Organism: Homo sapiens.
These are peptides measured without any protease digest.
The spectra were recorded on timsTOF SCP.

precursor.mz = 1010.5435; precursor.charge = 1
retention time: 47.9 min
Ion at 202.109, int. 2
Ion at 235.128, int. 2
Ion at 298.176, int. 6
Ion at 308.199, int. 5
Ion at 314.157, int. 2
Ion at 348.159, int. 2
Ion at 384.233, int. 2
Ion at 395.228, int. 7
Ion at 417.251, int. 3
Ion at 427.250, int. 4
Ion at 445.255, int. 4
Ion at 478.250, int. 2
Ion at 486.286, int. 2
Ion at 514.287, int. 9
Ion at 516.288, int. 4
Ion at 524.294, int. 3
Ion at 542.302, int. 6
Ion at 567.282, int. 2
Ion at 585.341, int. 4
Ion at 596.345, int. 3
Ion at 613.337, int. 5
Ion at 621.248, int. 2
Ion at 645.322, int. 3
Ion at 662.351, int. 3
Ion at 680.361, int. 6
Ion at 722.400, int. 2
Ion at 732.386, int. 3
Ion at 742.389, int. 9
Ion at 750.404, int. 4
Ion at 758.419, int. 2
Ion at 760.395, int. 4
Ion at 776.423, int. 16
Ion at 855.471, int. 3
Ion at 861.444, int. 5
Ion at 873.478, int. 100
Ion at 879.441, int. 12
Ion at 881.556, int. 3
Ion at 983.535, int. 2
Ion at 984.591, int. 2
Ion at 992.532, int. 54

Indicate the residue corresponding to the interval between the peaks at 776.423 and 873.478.
A residue mass of 97.053, that of proline (P), matches the observed gap of 97.055.

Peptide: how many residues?
The peptide has 9 residues.

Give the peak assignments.
776.423 [y7+] | 873.478 [y8+] | 235.128 [b2+] | 445.255 [b4+] | 750.404 [b7+] | 879.441 [b8+] | 758.419 [y7-H2O+] | 855.471 [y8-H2O+] | 427.250 [b4-H2O+] | 514.287 [b5-H2O+] | 732.386 [b7-H2O+] | 861.444 [b8-H2O+] | 722.400 [a7+] | 992.532 [precursor-H2O+] | 298.176 [int(PIS)] | 308.199 [int(PPI)] | 348.159 [int(FAE)] | 395.228 [int(PPIS)] | 516.288 [int(PISFA)] | 542.302 [int(PPISF)] | 613.337 [int(PPISFA)] | 645.322 [int(PISFAE)]

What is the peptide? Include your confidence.
HPPISFAEL (confident)

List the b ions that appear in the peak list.
b2, b4, b7 and b8.

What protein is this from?
Active breakpoint cluster region-related protein (ABR, Q12979), residues 840 to 848.